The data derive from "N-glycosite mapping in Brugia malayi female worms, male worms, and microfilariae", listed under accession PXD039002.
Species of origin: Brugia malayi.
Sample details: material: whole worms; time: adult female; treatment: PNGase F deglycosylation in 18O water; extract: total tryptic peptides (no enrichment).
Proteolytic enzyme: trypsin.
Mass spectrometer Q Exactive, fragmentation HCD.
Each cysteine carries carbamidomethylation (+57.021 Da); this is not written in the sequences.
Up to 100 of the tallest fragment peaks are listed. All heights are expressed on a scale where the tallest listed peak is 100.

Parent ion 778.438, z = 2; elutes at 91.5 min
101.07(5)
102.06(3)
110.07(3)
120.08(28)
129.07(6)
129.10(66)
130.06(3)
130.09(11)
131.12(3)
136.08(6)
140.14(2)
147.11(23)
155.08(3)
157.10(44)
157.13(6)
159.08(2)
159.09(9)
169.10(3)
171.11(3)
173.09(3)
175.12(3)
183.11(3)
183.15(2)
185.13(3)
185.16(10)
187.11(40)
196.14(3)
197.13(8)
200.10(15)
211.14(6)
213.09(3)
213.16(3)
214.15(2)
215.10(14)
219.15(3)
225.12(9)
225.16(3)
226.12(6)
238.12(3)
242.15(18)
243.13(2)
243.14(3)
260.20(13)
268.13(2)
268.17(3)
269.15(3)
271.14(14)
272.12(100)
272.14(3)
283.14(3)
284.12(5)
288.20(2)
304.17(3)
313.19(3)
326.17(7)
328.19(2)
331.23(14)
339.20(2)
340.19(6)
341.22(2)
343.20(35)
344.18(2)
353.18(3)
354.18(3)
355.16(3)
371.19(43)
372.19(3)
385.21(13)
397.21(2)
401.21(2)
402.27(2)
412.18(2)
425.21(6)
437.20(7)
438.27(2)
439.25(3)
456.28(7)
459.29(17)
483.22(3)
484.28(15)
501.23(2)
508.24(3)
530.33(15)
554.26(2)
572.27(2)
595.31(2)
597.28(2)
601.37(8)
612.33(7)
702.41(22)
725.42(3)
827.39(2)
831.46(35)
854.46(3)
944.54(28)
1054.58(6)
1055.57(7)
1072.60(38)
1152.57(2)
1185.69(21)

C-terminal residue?
Lysine [K].

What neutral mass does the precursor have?
1554.861 Da; that is (m/z − 1.00728) times 2.

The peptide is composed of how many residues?
16 residues long.

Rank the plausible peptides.
- GVDVIQLETAAGAAIK: 99%

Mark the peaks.
y1 147.11
y2 260.20
y3 331.23
y4 402.27
y5 459.29
y6 530.33
y7 601.37
y8 702.41
y9 831.46
y10 944.54
y11 1072.60
y12 1185.69
b2 157.10
b3 272.12
b4 371.19
b5 484.28
b6 612.33
b7 725.42
b8 854.46
y1-NH3 130.09
y8-NH3(2+) 343.20
y11-NH3 1055.57
b4-H2O 353.18
b6-NH3 595.31
a2 129.10
a5 456.28
int. AG 129.07
int. TA-H2O 155.08
int. AI-CO 157.13
int. TA 173.09
int. AI 185.13
int. VI-CO 185.16
int. VD-CO 187.11
int. AAG 200.10
int. VI 213.16
int. IQ-CO 214.15
int. VD 215.10
int. LE-H2O 225.12
int. IQ 242.15
int. LE 243.13
int. AAGA 271.14
int. GAAI 313.19
int. LET-H2O 326.17
int. DVI 328.19
int. VIQ 341.22
int. LET 344.18
imm(Q) 101.07
imm(E) 102.06

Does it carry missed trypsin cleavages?
It has none.

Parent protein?
UTP--glucose-1-phosphate uridylyltransferase (Bm13963, A0A1I9G4L1), residues 394 to 409.

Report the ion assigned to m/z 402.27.
The signal at m/z 402.27 corresponds to y4, namely the last 4 residues (AAIK), charge 1+.

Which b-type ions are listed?
b2, b3, b4, b5, b6, b7 and b8.